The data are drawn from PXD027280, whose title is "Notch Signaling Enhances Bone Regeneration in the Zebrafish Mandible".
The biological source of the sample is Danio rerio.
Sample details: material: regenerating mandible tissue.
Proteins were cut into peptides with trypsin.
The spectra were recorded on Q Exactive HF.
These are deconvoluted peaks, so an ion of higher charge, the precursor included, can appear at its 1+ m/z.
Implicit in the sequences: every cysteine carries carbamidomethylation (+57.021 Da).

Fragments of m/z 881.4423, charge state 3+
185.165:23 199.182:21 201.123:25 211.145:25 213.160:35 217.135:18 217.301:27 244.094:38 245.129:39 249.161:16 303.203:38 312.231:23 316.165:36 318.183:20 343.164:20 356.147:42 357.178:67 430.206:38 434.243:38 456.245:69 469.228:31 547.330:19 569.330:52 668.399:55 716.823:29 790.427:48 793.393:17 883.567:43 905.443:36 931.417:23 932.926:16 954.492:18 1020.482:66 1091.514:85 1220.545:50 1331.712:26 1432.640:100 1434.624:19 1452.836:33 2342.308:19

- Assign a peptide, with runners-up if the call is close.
  #1 AGDIVLVLPFANPDEADDGWLMGVK (confidence 99%)

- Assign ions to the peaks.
  y3	303.203
y4	434.243
y5	547.330
y7	790.427
y9	1020.482
y10	1091.514
y13	1432.640
y13(2+)	716.823
y17(2+)	931.417
b3	244.094
b4	357.178
b5	456.245
b6	569.330
b7	668.399
internal IV-28	185.165
internal LP	211.145
internal IV	213.160
internal PF-28	217.135
internal PF	245.129
internal PFA	316.165
internal PFAN	430.206

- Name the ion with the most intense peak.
  The peak at m/z 1432.640 belongs to y13, i.e. the last 13 residues (PDEADDGWLMGVK), charge 1+.

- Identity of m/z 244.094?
  The peak at m/z 244.094 comes from b3, that is, the first 3 residues (AGD), charge 1+.